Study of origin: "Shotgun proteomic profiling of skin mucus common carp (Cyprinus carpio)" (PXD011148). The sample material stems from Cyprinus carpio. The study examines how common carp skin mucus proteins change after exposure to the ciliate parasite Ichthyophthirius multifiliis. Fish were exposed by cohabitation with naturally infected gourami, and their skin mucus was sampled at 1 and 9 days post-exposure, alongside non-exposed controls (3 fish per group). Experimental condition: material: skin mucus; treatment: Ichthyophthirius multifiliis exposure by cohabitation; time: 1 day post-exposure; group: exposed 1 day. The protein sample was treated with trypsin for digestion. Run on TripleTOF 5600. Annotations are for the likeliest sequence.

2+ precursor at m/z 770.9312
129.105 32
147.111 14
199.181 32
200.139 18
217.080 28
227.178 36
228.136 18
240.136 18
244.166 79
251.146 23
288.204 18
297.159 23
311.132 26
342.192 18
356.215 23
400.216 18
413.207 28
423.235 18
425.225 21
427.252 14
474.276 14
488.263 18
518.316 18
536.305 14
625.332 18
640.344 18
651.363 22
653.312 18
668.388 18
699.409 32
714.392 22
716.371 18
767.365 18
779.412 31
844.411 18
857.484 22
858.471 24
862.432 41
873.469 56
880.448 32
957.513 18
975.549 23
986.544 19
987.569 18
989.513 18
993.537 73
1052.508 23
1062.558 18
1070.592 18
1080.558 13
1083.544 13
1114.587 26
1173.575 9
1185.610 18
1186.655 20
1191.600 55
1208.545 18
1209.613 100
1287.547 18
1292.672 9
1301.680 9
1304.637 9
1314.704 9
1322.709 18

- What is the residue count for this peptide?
  Its length is 15 residues.

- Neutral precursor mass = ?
  Neutral mass: 1539.848 Da; formula: (m/z − 1.00728) × 2.

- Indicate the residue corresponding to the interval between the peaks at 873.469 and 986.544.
  Observed difference: 113.075. Matching residue: leucine or isoleucine (L/I). Residue mass: 113.084.

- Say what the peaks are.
  y1 +K at 147.111, y2 +P at 244.166, y7 at 699.409, y9 +SS at 873.469, y10 +I at 986.544, y13 +EAQ at 1314.704, y14++ +L at 714.392, b2 +LL at 227.178, b3 +E at 356.215, b4 +A at 427.252, b6 +QI at 668.388, b6-NH3 at 651.363, a2 at 199.181, internal GGI at 228.136

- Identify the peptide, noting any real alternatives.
  LLEAQISSGGIIDPK, 99%

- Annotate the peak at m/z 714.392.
  m/z 714.392 = y14++; the last 14 residues (LEAQISSGGIIDPK), charge 2+.

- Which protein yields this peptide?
  Desmoplakin b (A0A8C2GGA6), residues 2190 to 2204; it is shared, with other genes numbering 5.

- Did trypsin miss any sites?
  Zero.